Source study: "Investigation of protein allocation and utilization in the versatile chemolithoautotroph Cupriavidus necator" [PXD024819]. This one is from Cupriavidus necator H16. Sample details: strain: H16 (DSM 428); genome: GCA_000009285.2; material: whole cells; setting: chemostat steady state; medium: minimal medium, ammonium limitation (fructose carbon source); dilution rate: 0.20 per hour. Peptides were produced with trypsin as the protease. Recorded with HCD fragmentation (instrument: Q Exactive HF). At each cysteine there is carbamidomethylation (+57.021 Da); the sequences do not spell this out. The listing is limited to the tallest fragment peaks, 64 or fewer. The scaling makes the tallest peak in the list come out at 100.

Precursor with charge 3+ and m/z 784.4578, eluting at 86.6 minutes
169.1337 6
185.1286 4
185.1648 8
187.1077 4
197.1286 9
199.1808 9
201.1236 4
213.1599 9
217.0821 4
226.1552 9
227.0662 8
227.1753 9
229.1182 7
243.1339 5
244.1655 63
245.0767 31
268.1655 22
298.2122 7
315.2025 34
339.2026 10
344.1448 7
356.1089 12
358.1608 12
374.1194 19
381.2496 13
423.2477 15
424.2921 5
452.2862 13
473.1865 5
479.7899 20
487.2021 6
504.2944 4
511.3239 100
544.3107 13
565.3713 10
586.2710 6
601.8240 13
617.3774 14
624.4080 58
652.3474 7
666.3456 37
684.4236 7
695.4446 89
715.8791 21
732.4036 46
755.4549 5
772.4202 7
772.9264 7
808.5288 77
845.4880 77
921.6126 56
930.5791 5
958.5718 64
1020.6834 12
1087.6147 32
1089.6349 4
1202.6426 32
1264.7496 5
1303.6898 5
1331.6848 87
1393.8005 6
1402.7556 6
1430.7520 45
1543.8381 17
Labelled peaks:
internal PV-CO: 169.1337
internal LA: 185.1286
internal VL-CO: 185.1648
internal PV: 197.1286
internal LL-CO: 199.1808
internal SL: 201.1236
internal VL: 213.1599
internal ED-CO: 217.0821
y(2)-H2O: 226.1552
internal ED-H2O: 227.0662
internal LL: 227.1753
internal LD: 229.1182
internal IE: 243.1339
y(2): 244.1655
internal ED: 245.0767
internal PVA: 268.1655
internal LLA: 298.2122
y(3): 315.2025
internal DEV: 344.1448
internal EDE-H2O: 356.1089
internal IED: 358.1608
internal EDE: 374.1194
internal ALPV: 381.2496
b(7)++: 423.2477
internal EDEV: 473.1865
b(8)++: 479.7899
internal IEDE: 487.2021
b(4): 504.2944
y(5): 511.3239
b(9)++: 544.3107
b(10)++: 601.8240
b(5): 617.3774
y(6): 624.4080
b(11)++: 666.3456
y(7): 695.4446
b(12)++: 715.8791
b(6): 732.4036
b(13)++: 772.4202
b(13)++ isotope: 772.9264
y(8): 808.5288
b(7): 845.4880
y(9): 921.6126
a(8): 930.5791
b(8): 958.5718
y(10): 1020.6834
b(9): 1087.6147
b(10): 1202.6426
y(12): 1264.7496
a(11): 1303.6898
b(11): 1331.6848
y(13): 1393.8005
a(12): 1402.7556
b(12): 1430.7520
b(13): 1543.8381
Top hit: RFSLLDLIEDEVLLALPVAPK [99%]
Modifications: none
Formula: C110H183N25O31
Explained intensity: 95%
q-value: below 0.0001
Species: Cupriavidus necator
Measured neutral mass: 2350.352 Da